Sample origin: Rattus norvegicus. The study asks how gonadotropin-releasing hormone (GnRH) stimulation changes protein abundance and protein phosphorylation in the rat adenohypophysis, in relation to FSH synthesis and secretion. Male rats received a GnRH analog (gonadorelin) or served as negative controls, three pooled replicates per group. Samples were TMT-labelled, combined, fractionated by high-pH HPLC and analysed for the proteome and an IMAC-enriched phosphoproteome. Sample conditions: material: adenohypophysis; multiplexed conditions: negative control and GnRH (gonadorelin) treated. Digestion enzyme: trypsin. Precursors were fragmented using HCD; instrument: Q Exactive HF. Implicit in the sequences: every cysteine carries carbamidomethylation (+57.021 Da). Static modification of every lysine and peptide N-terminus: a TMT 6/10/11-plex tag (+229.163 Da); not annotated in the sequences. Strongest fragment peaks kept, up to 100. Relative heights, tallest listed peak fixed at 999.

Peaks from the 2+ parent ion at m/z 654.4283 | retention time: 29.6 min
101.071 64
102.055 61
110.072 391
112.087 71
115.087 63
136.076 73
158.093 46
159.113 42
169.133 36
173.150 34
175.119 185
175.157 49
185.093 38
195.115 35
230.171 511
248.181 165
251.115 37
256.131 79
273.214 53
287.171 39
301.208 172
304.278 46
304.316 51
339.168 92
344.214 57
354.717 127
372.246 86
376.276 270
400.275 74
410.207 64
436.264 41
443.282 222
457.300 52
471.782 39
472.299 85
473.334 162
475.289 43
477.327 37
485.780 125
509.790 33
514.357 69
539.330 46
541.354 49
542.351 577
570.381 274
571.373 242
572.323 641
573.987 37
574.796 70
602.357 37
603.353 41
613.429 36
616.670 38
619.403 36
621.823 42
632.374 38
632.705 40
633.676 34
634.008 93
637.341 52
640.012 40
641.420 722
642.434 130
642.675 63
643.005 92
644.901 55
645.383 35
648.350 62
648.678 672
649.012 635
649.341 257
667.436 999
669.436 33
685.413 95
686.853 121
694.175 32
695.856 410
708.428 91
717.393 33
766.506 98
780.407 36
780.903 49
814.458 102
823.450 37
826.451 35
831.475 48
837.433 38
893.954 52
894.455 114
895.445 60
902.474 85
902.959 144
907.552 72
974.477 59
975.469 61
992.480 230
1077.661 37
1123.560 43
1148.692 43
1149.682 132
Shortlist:
#1 AAAVVPPPK (prob. 99%)
PTMs: only the fixed ones; Molecular formula: C56[13C]8H108N12[15N]2O14; Monoisotopic mass: 1306.8379 Da; Precursor error: +3.2 ppm; Bond coverage: 8 of 8; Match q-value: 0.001; Precursor neutral mass: 1306.842 Da; Order not fixed by the main ion series: none
Peak annotations: {"667.436": "y4", "641.420": "b5", "542.351": "b4", "230.171": "tag ion", "570.381": "y3", "376.276": "y1", "443.282": "b3", "301.208": "b1", "473.334": "y2", "766.506": "y5", "372.246": "b2", "514.357": "a4", "273.214": "a1", "613.429": "a5"}